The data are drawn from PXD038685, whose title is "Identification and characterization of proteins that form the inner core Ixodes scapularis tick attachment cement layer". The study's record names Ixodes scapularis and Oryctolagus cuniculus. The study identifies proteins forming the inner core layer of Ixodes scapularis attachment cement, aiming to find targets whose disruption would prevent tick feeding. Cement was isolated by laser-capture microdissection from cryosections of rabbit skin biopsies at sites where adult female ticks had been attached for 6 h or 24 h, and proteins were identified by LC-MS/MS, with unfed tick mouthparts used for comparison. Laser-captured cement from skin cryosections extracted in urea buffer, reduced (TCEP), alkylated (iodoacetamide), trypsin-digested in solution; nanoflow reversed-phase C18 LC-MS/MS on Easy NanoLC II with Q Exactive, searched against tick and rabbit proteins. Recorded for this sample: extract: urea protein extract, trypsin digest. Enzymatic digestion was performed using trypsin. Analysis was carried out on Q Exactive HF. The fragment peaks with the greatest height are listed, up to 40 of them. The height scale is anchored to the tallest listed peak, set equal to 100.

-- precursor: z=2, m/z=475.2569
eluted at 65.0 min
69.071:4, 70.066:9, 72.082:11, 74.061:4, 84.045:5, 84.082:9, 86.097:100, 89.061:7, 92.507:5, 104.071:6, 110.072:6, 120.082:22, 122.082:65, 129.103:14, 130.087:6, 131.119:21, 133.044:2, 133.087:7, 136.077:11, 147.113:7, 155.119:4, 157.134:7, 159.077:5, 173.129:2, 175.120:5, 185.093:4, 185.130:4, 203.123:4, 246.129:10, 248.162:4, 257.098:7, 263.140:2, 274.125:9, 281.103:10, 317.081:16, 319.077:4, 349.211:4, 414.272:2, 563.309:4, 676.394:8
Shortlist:
1. IC(+57.02)LDVTTK (confident, 99%)
Bond coverage: 5 of 7; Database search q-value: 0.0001; Species: Ixodes scapularis; Order not fixed by the main ion series: I1-C2, D4-V5
Labelled peaks: imm. L/I (86.097), y1-H2O+ (129.103), imm. V (72.082), a2+ (246.129), b2+ (274.125), imm. K-NH3 (84.082), y6+ (676.394), y1+ (147.113), y1-NH3+ (130.087), imm. T (74.061), y3+ (349.211), y2+ (248.162), y5+ (563.309), imm. C(cam) (133.044)